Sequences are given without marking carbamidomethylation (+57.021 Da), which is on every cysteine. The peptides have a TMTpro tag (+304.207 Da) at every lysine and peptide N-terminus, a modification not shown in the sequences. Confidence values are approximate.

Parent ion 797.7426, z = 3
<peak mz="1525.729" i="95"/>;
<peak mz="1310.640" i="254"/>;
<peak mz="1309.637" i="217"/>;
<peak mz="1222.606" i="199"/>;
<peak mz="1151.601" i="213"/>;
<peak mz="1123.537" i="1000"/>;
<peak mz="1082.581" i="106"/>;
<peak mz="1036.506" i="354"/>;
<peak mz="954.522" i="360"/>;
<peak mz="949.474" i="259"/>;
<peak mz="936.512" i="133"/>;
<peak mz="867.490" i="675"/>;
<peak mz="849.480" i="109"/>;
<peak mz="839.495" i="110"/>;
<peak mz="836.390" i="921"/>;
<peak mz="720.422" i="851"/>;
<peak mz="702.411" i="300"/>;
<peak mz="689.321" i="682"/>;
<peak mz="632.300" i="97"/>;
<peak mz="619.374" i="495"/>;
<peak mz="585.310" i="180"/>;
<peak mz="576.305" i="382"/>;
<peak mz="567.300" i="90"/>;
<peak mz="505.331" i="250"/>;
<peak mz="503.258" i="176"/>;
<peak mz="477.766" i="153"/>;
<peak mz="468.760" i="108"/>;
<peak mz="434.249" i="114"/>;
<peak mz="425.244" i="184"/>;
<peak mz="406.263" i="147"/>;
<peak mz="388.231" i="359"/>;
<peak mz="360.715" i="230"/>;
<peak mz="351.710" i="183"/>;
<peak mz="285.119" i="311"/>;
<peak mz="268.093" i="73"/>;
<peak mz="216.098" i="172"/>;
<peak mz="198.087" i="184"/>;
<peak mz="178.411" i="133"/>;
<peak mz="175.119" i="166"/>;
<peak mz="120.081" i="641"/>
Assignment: TVNTFSQSVSSLFGEDNVR
Match confidence: 99%
Elemental formula: C97[13C]7H164N26[15N]2O36 | Error: +0.9 ppm | Intensity explained: 81% | Cleavages seen: 17 of 18 | From protein: BRI3-binding protein (BRI3BP, Q8WY22) | Order taken from the database: N17-V18
Annotation: 120.081 is imm. F, 175.119 is y1, 198.087 is NT-H2O internal, 216.098 is NT internal, 388.231 is y3, 406.263 is b1, 503.258 is y4, 505.331 is b2, 619.374 is b3, 632.300 is y5, 689.321 is y6, 702.411 is b4-H2O, 720.422 is b4, 836.390 is y7, 839.495 is a5, 849.480 is b5-H2O, 867.490 is b5, 936.512 is b6-H2O, 949.474 is y8, 954.522 is b6, 1036.506 is y9, 1082.581 is b7, 1123.537 is y10, 1151.601 is b8-H2O, 1222.606 is y11, 1309.637 is y12, 1310.640 is y12 iso1

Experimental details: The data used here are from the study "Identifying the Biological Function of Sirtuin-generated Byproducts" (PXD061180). The sample is from Homo sapiens. Conditions of this sample: strain: HCT116; material: cell lysate; extract: soluble fraction after 48-58 °C heat gradient; multiplexed treatments: water control, O-acetyl-ADP-ribose, ADP-ribose, nicotinamide, NAD, AMP (1 mM each). Cleaved with trypsin. MS/MS on Orbitrap Fusion Lumos, fragmentation by HCD.